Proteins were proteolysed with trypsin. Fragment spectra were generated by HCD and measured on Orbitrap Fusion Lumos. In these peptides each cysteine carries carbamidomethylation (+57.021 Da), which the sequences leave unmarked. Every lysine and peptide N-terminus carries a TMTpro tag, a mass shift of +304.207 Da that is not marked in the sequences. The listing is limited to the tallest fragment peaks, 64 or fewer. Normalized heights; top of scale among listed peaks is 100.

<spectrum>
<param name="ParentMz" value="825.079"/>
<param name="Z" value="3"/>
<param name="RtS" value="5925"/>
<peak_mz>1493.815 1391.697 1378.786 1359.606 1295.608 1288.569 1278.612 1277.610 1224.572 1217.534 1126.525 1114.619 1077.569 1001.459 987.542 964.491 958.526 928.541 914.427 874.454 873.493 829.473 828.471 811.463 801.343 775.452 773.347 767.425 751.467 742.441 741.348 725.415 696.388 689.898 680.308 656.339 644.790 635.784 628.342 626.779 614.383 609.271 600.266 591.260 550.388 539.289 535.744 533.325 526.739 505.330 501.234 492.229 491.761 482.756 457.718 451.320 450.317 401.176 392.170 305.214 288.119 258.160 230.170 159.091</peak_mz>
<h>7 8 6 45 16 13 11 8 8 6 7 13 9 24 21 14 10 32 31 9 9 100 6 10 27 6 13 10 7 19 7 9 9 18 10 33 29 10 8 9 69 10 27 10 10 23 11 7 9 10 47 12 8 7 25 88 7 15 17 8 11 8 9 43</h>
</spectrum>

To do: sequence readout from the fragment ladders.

The neutral mass of the precursor (m/z 825.079, 3+) is 2472.215 Da.

y ions read from the C-terminal end; the starting point is water plus a proton (19.018):
y1 451.320: +432.302 = K(+304.21)
y2 614.383: +163.063 = Y
y3 742.441: +128.058 = Q
y4 829.473: +87.032 = S
y5 928.541: +99.068 = V
y6 1114.619: +186.078 = W
Between the last y ion and the whole peptide (MH+): 1358.60 = unidentified residues

b series, read from the N-terminus, beginning at a proton (1.007):
b 801.343: +800.336 = unidentified residues
b 914.427: +113.084 = L/I
b 1001.459: +87.032 = S
b 1217.534: +216.075 = a gap, perhaps D + T, or E + S
b 1288.569: +71.035 = A
b 1359.606: +71.037 = A

From these steps alone: {800.336}LS{216.075}AAWVSQYK. L stands for leucine or isoleucine, which have the same mass.

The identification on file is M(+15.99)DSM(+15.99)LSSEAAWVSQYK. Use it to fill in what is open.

(+304.21)-M(+15.99)DSM(+15.99) accounts for the 800.336 gap (calc. 800.337).
SE accounts for the 216.075 gap (calc. 216.075).
Total: 2472.216 Da calculated, 2472.215 Da from the precursor.

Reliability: 0.99
Annotated peaks: {"159.091": "Imm-W", "288.119": "int. SEA", "305.214": "tag ion", "451.320": "y1", "614.383": "y2", "725.415": "y3-NH3", "742.441": "y3", "773.347": "a4", "801.343": "b4", "811.463": "y4-H2O", "829.473": "y4", "914.427": "b5", "928.541": "y5", "1001.459": "b6", "1114.619": "y6", "1217.534": "b8", "1224.572": "b9-CH4SO", "1288.569": "b9", "1295.608": "b10-CH4SO", "1359.606": "b10"}